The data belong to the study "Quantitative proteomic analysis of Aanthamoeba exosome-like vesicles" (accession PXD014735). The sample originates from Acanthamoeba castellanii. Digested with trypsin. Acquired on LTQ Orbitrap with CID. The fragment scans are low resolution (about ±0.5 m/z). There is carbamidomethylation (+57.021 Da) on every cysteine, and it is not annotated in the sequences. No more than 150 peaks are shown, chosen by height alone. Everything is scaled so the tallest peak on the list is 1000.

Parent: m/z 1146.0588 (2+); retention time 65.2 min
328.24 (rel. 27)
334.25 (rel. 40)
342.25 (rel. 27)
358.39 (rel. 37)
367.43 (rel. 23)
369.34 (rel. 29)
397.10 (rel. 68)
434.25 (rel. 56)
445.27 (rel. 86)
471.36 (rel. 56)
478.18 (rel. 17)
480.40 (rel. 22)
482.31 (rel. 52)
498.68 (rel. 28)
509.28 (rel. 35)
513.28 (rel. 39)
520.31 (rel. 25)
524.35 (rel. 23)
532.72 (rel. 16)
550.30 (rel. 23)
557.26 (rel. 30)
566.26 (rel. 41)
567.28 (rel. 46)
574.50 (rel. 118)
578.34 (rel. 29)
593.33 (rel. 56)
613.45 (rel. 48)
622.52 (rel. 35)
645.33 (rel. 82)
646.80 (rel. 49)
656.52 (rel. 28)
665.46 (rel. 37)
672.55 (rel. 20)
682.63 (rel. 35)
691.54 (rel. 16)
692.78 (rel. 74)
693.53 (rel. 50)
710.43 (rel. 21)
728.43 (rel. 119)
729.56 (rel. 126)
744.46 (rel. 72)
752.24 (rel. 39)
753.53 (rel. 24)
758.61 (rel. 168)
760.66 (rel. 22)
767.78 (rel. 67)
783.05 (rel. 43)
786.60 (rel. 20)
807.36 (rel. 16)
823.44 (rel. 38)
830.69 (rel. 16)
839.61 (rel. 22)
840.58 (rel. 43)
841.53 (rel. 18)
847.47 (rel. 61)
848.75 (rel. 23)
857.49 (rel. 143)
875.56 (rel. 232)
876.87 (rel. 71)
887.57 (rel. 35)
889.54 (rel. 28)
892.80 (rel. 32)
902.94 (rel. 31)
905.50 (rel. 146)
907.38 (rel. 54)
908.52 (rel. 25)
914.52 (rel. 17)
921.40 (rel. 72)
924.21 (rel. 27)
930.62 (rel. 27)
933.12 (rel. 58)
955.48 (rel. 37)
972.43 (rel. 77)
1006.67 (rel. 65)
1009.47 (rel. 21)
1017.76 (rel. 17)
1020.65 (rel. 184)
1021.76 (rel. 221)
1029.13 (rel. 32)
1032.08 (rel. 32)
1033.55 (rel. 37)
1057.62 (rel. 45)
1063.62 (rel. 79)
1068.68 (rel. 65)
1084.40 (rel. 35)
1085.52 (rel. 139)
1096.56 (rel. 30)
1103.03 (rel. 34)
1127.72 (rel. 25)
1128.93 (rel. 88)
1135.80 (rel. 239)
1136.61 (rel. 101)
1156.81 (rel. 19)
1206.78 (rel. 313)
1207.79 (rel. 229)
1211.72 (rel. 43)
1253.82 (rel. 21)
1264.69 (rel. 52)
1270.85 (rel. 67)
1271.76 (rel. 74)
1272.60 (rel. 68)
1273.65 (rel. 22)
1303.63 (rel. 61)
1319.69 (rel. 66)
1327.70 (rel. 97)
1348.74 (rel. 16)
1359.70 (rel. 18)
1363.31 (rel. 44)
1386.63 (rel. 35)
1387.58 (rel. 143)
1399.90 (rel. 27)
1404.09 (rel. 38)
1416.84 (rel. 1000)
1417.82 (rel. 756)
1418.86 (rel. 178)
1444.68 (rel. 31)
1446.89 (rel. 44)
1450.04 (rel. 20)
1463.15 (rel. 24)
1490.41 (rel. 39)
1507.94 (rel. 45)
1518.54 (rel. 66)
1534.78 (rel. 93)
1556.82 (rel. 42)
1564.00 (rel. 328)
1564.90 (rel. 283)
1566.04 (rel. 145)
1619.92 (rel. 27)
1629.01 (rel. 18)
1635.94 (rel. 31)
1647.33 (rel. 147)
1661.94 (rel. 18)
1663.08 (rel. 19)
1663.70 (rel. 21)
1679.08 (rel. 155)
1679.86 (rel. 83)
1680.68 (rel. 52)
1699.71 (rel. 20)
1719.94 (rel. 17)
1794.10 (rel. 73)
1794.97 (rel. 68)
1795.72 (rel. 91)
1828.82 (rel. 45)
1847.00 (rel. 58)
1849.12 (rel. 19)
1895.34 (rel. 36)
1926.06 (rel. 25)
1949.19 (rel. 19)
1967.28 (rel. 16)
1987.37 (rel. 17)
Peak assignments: [(445.27, "y4"), (574.50, "y5 +E"), (645.33, "y6 +A"), (758.61, "y7 +I"), (905.50, "y8 +F"), (1020.65, "y9 +D"), (1135.80, "y10 +D"), (1206.78, "y11 +A"), (1416.84, "y13 +PI"), (1564.00, "y14 +F"), (1679.08, "y15 +D"), (1794.10, "y16 +D"), (613.45, "b6"), (728.43, "b7 +D"), (875.56, "b8 +F"), (1156.81, "b11 +PIA"), (1271.76, "b12 +D"), (1847.00, "b17"), (1399.90, "y13-NH3"), (480.40, "b5-H2O"), (710.43, "b7-H2O"), (857.49, "b8-H2O"), (1253.82, "b12-H2O"), (369.34, "a4"), (847.47, "a8"), (1136.61, "y10 M+1"), (1207.79, "y11 M+1"), (1272.60, "b12 M+1"), (1417.82, "y13 M+1"), (1564.90, "y14 M+1"), (1794.97, "y16 M+1")]
Peptide call: PLDATDDFPIADDFIAELGQK 0.99
Elemental formula: C103H155N23O36
Monoisotopic mass: 2290.1005 Da
Share of listed intensity explained: 49%
Bonds covered: 12 of 20
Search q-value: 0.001
Organism: Acanthamoeba castellanii
Measured neutral mass: 2290.103 Da
Peptide ends: one end was not made by the enzyme
Order not shown by the fragments: P1-T5, P9-I10, L18-K21